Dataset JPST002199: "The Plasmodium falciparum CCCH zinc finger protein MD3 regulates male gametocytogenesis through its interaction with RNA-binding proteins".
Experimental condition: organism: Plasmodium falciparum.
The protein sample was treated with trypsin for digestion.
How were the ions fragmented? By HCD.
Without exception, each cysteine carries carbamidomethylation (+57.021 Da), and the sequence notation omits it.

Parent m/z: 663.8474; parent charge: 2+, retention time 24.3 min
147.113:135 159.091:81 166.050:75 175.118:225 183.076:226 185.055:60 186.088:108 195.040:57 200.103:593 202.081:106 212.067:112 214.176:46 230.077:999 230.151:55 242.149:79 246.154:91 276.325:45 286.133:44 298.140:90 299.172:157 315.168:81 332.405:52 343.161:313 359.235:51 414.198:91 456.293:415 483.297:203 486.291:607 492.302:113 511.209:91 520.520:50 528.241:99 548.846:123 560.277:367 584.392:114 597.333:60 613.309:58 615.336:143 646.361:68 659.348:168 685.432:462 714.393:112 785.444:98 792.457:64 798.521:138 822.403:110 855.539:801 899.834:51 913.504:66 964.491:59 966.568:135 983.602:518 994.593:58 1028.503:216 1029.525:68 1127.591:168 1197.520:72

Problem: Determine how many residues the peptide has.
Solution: The peptide is 12 residues long.

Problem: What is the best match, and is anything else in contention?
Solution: AQVDQAVEPLEK
Confidence: 99%
Lower-ranked matches: n/a

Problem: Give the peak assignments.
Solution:
147.113,y1
486.291,y4
615.336,y5
714.393,y6
785.444,y7
913.504,y8
1127.591,y10
200.103,b2
299.172,b3
414.198,b4
597.333,y5-H2O
183.076,b2-NH3
343.161,int QVD